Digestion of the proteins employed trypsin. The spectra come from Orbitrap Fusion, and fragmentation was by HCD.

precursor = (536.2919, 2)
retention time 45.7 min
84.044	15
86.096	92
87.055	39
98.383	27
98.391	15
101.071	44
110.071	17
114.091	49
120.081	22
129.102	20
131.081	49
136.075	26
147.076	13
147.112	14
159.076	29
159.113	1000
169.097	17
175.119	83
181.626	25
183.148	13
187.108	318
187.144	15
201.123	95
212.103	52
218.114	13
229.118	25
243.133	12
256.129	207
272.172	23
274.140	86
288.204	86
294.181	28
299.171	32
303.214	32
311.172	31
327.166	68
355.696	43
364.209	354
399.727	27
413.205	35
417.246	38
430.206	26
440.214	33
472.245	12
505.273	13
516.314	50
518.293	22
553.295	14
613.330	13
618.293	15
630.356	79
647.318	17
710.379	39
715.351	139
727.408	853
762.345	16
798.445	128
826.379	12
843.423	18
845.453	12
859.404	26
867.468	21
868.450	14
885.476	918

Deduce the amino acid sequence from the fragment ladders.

Precursor at m/z 536.2919 and 2+, hence neutral mass 1070.569 Da.

In the y series, reading runs from the C-terminus and begins at water plus a proton (19.018):
y1 175.119: +156.101 = R
y2 288.204: +113.085 = L/I
y3 417.246: +129.042 = E
y4 516.314: +99.068 = V
y5 630.356: +114.042 = N
y6 727.408: +97.052 = P
y7 798.445: +71.037 = A
y8 885.476: +87.031 = S
Subtract the last y ion from the whole peptide (MH+): 186.10 = a gap, perhaps S + V

From the N-terminus, the b series, with one proton (1.007) as its origin:
b2 187.108: +186.101 = a gap, perhaps S + V
b3 274.140: +87.032 = S

What the steps support is [186.101 Da]SAPNVELR; they leave the rest open. Each L may be isoleucine.

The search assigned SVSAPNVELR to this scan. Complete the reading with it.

Gap 186.101 -> SV (186.100)
Whole peptide: calculated 1070.572 Da, measured 1070.569.

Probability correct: 0.99
Ion assignments:
- y1, 175.119
- y2, 288.204
- y3, 417.246
- y4, 516.314
- y5, 630.356
- y6, 727.408
- y6²⁺, 364.209
- y7, 798.445
- y7²⁺, 399.727
- y8, 885.476
- b2, 187.108
- b3, 274.140
- y5-NH3, 613.330
- y6-NH3, 710.379
- y6-NH3²⁺, 355.696
- y8-H2O, 867.468
- y8-NH3, 868.450
- b2-H2O, 169.097
- b3-H2O, 256.129
- b4-H2O, 327.166
- a2, 159.113
- int. SA-CO, 131.081
- int. SA, 159.076
- int. VE-CO, 201.123
- int. PN, 212.103
- int. VE, 229.118
- int. EL, 243.133
- int. PNV, 311.172
- int. PNVE, 440.214
- int. PNVEL, 553.295
- E-H2O immonium, 84.044
- L/I immonium, 86.096
- N immonium, 87.055